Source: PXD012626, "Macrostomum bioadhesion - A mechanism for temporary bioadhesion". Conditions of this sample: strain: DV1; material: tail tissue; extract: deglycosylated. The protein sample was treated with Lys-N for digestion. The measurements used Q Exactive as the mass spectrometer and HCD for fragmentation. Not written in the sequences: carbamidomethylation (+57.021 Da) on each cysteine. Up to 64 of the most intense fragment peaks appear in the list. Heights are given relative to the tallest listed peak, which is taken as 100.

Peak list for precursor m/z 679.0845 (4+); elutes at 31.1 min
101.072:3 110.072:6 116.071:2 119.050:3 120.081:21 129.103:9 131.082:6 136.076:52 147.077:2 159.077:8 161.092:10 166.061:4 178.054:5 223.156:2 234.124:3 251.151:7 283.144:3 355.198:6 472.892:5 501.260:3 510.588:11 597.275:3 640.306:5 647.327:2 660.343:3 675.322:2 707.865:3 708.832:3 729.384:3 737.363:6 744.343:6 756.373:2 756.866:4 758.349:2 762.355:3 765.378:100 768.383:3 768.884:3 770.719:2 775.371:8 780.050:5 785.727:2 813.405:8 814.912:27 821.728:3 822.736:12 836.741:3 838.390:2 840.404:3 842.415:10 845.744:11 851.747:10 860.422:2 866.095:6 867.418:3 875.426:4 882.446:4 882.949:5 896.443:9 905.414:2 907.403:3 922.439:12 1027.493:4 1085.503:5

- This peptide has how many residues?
  It contains 24 residues.

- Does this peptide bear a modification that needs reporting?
  Modifications to report: none.

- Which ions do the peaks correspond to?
  y_2 +AA 161.092, y_6 660.343, y_7 +D 775.371, y_8 +F 922.439, y_9 +Y 1085.503, y_22^3 821.728, y_23^3 +H 867.418, b_2 +IH 251.151, b_13^2 707.865, b_14^2 +D 765.378, b_14^3 510.588, b_15^2 +V 814.912, b_16^2 +Y 896.443, b_18^2 +FD 1027.493, b_19^3 +R 737.363, b_20^3 +Q 780.050, b_21^3 +Q 822.736, b_22^3 +S 851.747, b_23^3 +A 875.426, y_7-NH3 758.349, y_8-NH3 905.414, b_14-H2O^2 756.373, b_14-NH3^2 756.866, a_2 223.156, GT-CO internal 131.082, GT internal 159.077, immonium Q 101.072, immonium H 110.072, immonium F 120.081, immonium Y 136.076

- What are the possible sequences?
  {"IHYDRSGRSLGTADVYFDRQQSAA": "99%"}

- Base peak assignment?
  The ion b_14^2 gives the peak at m/z 765.378; it corresponds to the first 14 residues (IHYDRSGRSLGTAD), charge 2+.

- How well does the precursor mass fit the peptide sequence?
  The theoretical value, m/z 679.0824, yields a relative error of +3.1 ppm.

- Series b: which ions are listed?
  b2, b13, b14, b15, b16, b18, b19, b20, b21, b22 and b23.

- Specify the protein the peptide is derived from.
  RRM domain-containing protein (BOX15_Mlig001018g11, A0A267GLZ9), residues 106 to 129 (other genes whose proteins hold it: 1).